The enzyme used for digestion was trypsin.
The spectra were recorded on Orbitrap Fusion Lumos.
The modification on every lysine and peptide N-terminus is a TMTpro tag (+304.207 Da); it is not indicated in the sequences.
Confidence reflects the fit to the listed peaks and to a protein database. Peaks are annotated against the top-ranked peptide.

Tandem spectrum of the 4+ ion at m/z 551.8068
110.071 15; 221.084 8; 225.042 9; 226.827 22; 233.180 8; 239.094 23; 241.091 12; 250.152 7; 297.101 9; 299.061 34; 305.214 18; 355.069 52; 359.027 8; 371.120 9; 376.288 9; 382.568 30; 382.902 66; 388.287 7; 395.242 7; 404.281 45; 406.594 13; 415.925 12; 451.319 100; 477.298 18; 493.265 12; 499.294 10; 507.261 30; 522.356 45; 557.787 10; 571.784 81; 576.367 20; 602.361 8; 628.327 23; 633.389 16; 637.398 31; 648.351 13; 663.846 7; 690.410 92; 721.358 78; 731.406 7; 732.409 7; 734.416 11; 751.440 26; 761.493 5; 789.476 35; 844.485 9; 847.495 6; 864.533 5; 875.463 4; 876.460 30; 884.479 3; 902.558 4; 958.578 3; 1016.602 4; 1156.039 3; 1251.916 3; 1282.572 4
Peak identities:
451.319  y1
522.356  y2
648.351  b3
876.460  b5
507.261  b6++
571.784  b7++
628.327  b8++
663.846  b9++
721.358  b10++
633.389  y3-NH3
110.071  imm(H)
305.214  whole tag
Proposed sequence: IDDIDHEIADLQAK
Estimated probability: 99%
Runners-up: none
Modified residues: only the fixed ones
Calculated mass: 2203.1982 Da
Matched intensity: 39%
Cleavages seen: 9 of 13
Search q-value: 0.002
Neutral mass: 2203.198 Da
Stretches of unproven order: I1-D3, I4-D5, L11-Q12
Likely co-fragmented peptide: ATVNVLNWK, 3+, precursor 551.67. Ions: b2 477.298, b3 576.367, y2 637.398, b4 690.410, y3 751.440, b5 789.476, b6 902.558, b7 1016.602